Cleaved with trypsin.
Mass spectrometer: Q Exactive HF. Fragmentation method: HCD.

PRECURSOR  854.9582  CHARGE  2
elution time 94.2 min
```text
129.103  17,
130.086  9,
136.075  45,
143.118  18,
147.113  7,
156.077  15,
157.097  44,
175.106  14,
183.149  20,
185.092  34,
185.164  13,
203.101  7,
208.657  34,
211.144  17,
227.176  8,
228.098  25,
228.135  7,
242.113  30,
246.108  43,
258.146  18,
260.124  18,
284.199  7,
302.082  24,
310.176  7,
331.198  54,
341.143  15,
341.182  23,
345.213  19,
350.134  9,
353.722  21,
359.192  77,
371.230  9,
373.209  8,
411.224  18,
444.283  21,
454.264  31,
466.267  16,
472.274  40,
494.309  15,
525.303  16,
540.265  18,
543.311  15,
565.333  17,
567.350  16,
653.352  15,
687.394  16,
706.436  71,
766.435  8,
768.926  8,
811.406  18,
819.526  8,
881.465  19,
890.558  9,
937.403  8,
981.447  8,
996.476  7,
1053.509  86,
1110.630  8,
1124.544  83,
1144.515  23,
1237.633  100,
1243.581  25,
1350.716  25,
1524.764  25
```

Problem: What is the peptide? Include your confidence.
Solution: TSGLILAGN[Deamidated]DILETYK
Reliability: 0.99

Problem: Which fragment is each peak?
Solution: y11 at 1237.633; y9 at 1053.509; y10 at 1124.544; b4 at 359.192; a4 at 331.198; immonium Y at 136.075; b3 at 246.108; b5 at 472.274; b5-H2O at 454.264; y12 at 1350.716; b3-H2O at 228.098; b4-H2O at 341.182; a5 at 444.283; y7 at 881.465; y4 at 540.265; int. SGL at 258.146; y3 at 411.224; y1-H2O at 129.103; b6-H2O at 567.350; y5 at 653.352; y1-NH3 at 130.086; int. SGLI at 371.230; int. LI at 227.176; y6 at 766.435; y2 at 310.176; y1 at 147.113; int. GLI at 284.199